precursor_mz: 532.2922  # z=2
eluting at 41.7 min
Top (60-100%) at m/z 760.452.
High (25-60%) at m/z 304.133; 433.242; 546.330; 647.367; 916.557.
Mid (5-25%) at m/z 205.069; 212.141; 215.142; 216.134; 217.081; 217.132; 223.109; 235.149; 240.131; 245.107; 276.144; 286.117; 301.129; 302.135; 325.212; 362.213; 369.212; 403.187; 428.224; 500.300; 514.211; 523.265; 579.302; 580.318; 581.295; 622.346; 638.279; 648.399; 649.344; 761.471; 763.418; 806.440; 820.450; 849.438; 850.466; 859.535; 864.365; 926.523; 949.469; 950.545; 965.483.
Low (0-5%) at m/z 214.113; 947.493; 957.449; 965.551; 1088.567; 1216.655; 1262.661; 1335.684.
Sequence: M(+15.99)GVLTLAAGSK (99%)
Formula: C45H82N12O15S
Calculated monoisotopic mass: 1062.5743 Da
Precursor mass error: -4.2 ppm
Intensity explained: 49%
Observed mass: 1062.570 Da
Residues whose order the peaks leave open: A7-K11
Matched peaks:
ion	m/z
internal LT	215.142
y2-H2O	216.134
b3-H2O	286.117
b3	304.133
y5	433.242
parent-CH4SO 2+	500.300
y6	546.330
y7	647.367
y8	760.452
y9	859.535
y10	916.557

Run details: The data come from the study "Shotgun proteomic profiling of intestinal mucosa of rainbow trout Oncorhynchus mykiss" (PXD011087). Sample organism: Oncorhynchus mykiss. Sample details: material: posterior intestinal mucosa; treatment: mock exposure (sterile tryptic soya broth); time: 3 days post exposure; extract: FASP tryptic digest. Digest: trypsin. Instrument of acquisition: TripleTOF 5600.